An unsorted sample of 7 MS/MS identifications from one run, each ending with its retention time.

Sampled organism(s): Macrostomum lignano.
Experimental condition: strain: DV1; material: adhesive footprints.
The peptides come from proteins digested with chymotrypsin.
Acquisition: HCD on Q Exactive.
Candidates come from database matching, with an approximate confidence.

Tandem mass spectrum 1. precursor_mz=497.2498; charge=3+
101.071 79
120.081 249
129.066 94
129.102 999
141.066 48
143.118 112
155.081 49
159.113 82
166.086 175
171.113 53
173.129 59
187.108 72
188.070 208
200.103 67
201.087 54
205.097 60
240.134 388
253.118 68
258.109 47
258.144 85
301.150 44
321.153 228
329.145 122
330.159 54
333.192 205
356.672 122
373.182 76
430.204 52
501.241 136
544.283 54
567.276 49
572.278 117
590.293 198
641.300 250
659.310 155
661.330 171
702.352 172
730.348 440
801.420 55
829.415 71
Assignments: GA-CO internal 101.071, GA internal 129.066, AV-CO internal 143.118, AV internal 171.113, GAA internal 200.103, AE internal 201.087, y1 205.097, EK-H2O internal 240.134, GAE internal 258.109, EK internal 258.144, AASA internal 301.150, b7-H2O^2 321.153, AGAE internal 329.145, b7^2 330.159, y2 333.192, b8-H2O^2 356.672, b3 373.182, b4 430.204, b5 501.241, a6 544.283, b6 572.278, y5 590.293, b7-H2O 641.300, b7 659.310, y6 661.330, a8 702.352, b8 730.348, a9 801.420, b9 829.415
Likeliest peptide: RTDGAASAVAGAEKW
Assignment confidence: firm, 99%
tR = 28.4 min

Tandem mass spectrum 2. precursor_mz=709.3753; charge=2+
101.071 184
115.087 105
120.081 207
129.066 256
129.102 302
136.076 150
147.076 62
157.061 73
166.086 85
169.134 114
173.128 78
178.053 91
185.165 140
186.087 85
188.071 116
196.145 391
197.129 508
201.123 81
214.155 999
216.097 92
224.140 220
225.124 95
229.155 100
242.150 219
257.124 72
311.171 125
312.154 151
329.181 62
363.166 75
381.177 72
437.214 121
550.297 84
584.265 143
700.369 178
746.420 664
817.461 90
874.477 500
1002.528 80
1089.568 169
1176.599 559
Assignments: a1 101.071, F immonium 120.081, GA internal 129.066, y1 166.086, PV-CO internal 169.134, IS-CO internal 173.128, QG internal 186.087, PV internal 197.129, IS internal 201.123, a2 214.155, SQ internal 216.097, b2-H2O 224.140, b2-NH3 225.124, b2 242.150, QGA internal 257.124, b3-H2O 311.171, b3-NH3 312.154, b3 329.181, y3 437.214, y4 550.297, b6-NH3 584.265, precursor-H2O^2 700.369, y6 746.420, y7 817.461, y8 874.477, y9 1002.528, y10 1089.568, y11 1176.599
Likeliest peptide: QISSQGAPVLRDF
Assignment confidence: firm, 99%
tR = 35.2 min

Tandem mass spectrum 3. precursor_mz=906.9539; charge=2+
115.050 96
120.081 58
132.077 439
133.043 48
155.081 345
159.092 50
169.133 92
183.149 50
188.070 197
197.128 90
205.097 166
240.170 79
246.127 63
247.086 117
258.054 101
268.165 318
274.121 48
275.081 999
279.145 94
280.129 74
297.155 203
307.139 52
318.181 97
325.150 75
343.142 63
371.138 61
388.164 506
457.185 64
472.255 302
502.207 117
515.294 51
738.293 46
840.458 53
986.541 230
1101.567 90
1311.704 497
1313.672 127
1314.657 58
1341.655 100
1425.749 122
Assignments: C(cam) immonium 133.043, PG internal 155.081, W immonium 159.092, y1 205.097, C(+57.02)L-CO internal 246.127, a2 247.086, b2-NH3 258.054, LPG internal 268.165, C(+57.02)L internal 274.121, b2 275.081, y2 318.181, b3-NH3 371.138, b3 388.164, y4 472.255, b4 502.207, y9 986.541, y10 1101.567, y12 1311.704, b12 1341.655, y13 1425.749
Likeliest peptide: NC(+57.02)LNPIDGTRSLPGIW
Assignment confidence: firm, 99%
tR = 42.2 min

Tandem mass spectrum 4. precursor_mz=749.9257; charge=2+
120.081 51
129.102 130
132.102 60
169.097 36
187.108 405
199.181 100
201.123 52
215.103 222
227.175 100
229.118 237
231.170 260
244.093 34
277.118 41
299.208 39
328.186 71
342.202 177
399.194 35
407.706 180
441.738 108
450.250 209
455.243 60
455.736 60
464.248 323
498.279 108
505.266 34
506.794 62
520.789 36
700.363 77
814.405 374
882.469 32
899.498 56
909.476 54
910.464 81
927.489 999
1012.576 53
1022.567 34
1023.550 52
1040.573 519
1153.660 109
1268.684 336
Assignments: y1 132.102, b2-NH3 169.097, DV-CO internal 187.108, LI-CO internal 199.181, ID-CO internal 201.123, DV internal 215.103, LI internal 227.175, ID internal 229.118, y2 231.170, NE internal 244.093, b3 299.208, y3-H2O 328.186, IID internal 342.202, b8-NH3^2 399.194, b8^2 407.706, b9-H2O^2 455.243, b9-NH3^2 455.736, b9^2 464.248, b10^2 520.789, b7 700.363, b8 814.405, a9 899.498, b9-H2O 909.476, b9-NH3 910.464, b9 927.489, a10 1012.576, b10-H2O 1022.567, b10-NH3 1023.550, b10 1040.573, b11 1153.660, b12 1268.684
Likeliest peptide: KGIGTNENLIIDVL
Assignment confidence: firm, 99%
tR = 43.5 min

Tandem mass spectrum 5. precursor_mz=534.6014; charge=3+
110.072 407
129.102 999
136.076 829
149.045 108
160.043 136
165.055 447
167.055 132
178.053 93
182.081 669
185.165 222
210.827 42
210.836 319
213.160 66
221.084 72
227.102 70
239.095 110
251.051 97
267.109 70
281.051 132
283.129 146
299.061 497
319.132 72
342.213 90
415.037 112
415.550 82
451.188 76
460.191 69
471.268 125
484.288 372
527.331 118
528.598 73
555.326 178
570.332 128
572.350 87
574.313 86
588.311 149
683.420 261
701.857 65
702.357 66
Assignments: H immonium 110.072, Y immonium 136.076, y1 182.081, a2 185.165, b2 213.160, PE internal 227.102, EH internal 267.109, y2 283.129, b6^2 342.213, y8-H2O^2 451.188, y8^2 460.191, RDAK internal 471.268, b4 484.288, a5 527.331, precursor-H2O^3 528.598, b5 555.326, b10^2 588.311, b6 683.420, b13-H2O^2 701.857, b13-H2O^2 isotope 702.357
Likeliest peptide: LVRDAKPEEHSGTY
Assignment confidence: firm, 99%
tR = 18.5 min

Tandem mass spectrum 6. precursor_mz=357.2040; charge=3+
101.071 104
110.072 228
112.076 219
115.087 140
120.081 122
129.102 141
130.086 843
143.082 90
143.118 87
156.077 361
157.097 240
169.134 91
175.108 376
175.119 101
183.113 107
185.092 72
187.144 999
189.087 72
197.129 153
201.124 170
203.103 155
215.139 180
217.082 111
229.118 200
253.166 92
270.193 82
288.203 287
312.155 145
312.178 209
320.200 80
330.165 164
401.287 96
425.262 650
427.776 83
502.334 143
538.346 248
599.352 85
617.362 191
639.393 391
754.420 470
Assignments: H immonium 110.072, y1 156.077, a2 175.108, b2-H2O 185.092, b2 203.103, TLD-H2O internal 312.155, y2 312.178, y5^2 320.200, TLD internal 330.165, y3 425.262, y4 538.346, y5 639.393, y6 754.420
Likeliest peptide: TTLDTIIRH
Assignment confidence: firm, 99%
tR = 28.2 min

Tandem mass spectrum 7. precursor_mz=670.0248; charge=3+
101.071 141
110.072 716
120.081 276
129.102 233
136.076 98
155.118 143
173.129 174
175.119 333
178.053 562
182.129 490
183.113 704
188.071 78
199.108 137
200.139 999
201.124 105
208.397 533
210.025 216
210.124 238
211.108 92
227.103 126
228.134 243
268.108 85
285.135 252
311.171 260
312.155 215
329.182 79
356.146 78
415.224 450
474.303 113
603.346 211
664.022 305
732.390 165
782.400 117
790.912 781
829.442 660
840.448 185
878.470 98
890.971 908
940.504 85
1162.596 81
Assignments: a1 101.071, H immonium 110.072, F immonium 120.081, VT-CO internal 173.129, y1 175.119, VT-H2O internal 183.113, PE-CO internal 199.108, a2 200.139, VT internal 201.124, b2-H2O 210.124, b2-NH3 211.108, PE internal 227.103, b2 228.134, FH internal 285.135, b3-H2O 311.171, b3-NH3 312.155, b3 329.182, PEE internal 356.146, y7^2 415.224, y4 474.303, y5 603.346, precursor-H2O^3 664.022, y6 732.390, y13-NH3^2 782.400, y13^2 790.912, y7 829.442, y14^2 840.448, b8-NH3 878.470, y15^2 890.971, y16^2 940.504, b10-NH3 1162.596
Likeliest peptide: QVTVPVRDFHPEEVTVR
Assignment confidence: firm, 99%
tR = 31.2 min